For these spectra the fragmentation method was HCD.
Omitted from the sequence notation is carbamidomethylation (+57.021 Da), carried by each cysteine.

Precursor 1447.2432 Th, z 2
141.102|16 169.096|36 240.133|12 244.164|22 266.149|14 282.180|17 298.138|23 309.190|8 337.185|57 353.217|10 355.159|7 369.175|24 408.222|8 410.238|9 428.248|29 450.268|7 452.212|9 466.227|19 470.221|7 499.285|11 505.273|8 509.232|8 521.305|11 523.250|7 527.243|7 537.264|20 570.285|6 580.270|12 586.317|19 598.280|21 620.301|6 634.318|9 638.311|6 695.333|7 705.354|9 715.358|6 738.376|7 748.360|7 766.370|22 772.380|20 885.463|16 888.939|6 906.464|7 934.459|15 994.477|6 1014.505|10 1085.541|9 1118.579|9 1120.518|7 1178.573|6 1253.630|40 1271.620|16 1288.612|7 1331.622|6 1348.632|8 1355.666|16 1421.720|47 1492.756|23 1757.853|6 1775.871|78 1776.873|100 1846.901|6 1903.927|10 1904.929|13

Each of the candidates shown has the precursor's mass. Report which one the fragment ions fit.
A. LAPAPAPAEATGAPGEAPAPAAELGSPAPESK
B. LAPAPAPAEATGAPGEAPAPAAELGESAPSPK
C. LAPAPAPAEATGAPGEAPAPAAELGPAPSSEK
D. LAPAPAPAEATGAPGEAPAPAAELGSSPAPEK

LAPAPAPAEATGAPGEAPAPAAELGESAPSPK (B).

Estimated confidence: 99%
What each peak is:
  244.16 y2
  428.25 y4
  499.29 y5
  586.32 y6
  715.36 y7
  772.38 y8
  885.46 y9
  1014.51 y10
  1085.54 y11
  1253.63 y13
  1421.72 y15
  1492.76 y16
  1775.87 y19
  1846.90 y20
  1903.93 y21
  282.18 b3
  353.22 b4
  450.27 b5
  521.31 b6
  1118.58 b13
  410.24 y4-H2O
  738.38 y16-NH3^2
  1757.85 y19-H2O
  994.48 y22-NH3^2
  1178.57 y26-NH3^2
  141.10 int AP-CO
  169.10 int AP
  240.13 int APA
  266.15 int PAP
  298.14 int PAE
  337.19 int APAP
  355.16 int APGE
  369.18 int APAE
  408.22 int PAPAA
  452.21 int PGEAP
  466.23 int PAPAE
  470.22 int PAEAT
  505.27 int PAPAPA
  523.25 int PGEAPA
  527.24 int PAEATG
  537.26 int PAPAEA
  1776.87 y19 13C
  1904.93 y21 13C